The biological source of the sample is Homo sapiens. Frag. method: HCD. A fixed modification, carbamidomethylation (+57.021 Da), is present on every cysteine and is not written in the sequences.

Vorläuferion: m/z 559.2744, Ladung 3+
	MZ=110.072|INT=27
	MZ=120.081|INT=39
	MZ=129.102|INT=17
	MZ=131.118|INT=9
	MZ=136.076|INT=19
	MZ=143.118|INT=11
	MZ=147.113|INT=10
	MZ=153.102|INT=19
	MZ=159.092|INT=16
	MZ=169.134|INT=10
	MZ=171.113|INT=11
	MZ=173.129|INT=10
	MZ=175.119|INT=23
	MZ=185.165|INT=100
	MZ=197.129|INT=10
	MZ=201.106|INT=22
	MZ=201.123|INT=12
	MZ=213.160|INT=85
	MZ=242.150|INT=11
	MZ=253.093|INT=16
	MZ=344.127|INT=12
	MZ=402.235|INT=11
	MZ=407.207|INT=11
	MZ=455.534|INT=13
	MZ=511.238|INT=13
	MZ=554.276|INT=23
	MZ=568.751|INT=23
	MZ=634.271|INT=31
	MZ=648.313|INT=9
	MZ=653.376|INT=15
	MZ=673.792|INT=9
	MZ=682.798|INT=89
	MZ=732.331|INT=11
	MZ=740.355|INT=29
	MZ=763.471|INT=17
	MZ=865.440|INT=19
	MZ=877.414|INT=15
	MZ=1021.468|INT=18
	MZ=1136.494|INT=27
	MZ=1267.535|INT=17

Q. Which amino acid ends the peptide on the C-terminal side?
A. Arginine [R].

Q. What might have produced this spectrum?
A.
1) LVVPMDGSHWFTMR | 99%

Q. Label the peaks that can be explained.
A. y1 = 175.119; y3 = 407.207; y4 = 554.276; y5 = 740.355; y6 = 877.414; y8 = 1021.468; y8^2 = 511.238; y9 = 1136.494; y9^2 = 568.751; y10 = 1267.535; y10^2 = 634.271; y11^2 = 682.798; y11^3 = 455.534; y12^2 = 732.331; b2 = 213.160; y11-H2O^2 = 673.792; a2 = 185.165; int. VP-CO = 169.134; int. VP = 197.129; int. PMD = 344.127; Imm-H = 110.072; Imm-F = 120.081; Imm-W = 159.092